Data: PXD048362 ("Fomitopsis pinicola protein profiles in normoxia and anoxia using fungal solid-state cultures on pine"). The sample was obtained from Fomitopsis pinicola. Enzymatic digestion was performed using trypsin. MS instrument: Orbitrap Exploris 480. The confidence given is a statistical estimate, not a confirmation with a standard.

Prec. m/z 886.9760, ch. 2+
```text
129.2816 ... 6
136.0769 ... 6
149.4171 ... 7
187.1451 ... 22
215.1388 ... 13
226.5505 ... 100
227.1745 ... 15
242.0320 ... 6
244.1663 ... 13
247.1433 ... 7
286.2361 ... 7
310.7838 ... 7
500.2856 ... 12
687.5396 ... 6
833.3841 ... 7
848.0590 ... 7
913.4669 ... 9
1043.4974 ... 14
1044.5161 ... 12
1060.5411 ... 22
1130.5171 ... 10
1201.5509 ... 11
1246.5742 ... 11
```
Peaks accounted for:
1043.50,y10
1130.52,y11 +S
1201.55,y12 +A
227.17,b2 +II
Sequence: IIVFVASPLEGQGADEK
Certainty: 90%
PTMs: none
Molecular formula: C80H129N19O26
Mass error: +1.0 ppm
Share of listed intensity explained: 15%
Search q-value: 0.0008
From protein: VWFA domain-containing protein (FOMPIDRAFT_1025962, S8DUU1)